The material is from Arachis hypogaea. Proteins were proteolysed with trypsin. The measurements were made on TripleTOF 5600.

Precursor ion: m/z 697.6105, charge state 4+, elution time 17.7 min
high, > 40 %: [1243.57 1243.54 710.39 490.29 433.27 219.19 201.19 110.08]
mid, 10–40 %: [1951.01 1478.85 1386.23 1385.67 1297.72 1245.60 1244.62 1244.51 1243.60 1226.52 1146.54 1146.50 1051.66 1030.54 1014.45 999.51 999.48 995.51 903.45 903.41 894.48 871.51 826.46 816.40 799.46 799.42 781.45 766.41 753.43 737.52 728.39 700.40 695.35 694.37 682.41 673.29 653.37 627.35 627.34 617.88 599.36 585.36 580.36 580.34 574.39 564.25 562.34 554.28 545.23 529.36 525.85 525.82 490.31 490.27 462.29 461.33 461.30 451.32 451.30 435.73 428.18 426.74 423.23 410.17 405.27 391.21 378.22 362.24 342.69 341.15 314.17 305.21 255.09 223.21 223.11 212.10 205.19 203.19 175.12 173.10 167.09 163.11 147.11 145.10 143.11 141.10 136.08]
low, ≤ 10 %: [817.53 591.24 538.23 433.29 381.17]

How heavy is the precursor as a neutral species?
2786.413 Da; that is (m/z − 1.00728) times 4.

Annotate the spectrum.
175.12 = y1 | 423.23 = y3 | 554.28 = y4 | 816.40 = y6 | 903.45 = y7 | 1146.54 = y9 | 1243.57 = y10 | 1030.54 = y15^2+ | 362.24 = b1 | 433.27 = b2 | 490.29 = b3 | 627.35 = b4 | 728.39 = b5 | 799.42 = b6 | 999.51 = b8 | 710.39 = b5-H2O | 391.21 = b6-H2O^2+ | 426.74 = b7-H2O^2+ | 405.27 = a2 | 462.29 = a3 | 599.36 = a4 | 700.40 = a5 | 314.17 = int AEL | 591.24 = int PNESY | 305.21 = tag ion

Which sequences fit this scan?
[+304.2054]-GAGHTAAELK[+304.2054]PNESYVMFTR (99%)

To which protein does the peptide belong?
Serine carboxypeptidase-like (Ahy_A02g007117, A0A445EBW9), residues 448 to 467 (other genes whose proteins hold it: 1).

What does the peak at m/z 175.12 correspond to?
m/z 175.12 is y1: the last residue (R), charge 1+.

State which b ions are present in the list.
b1, b2, b3, b4, b5, b6 and b8.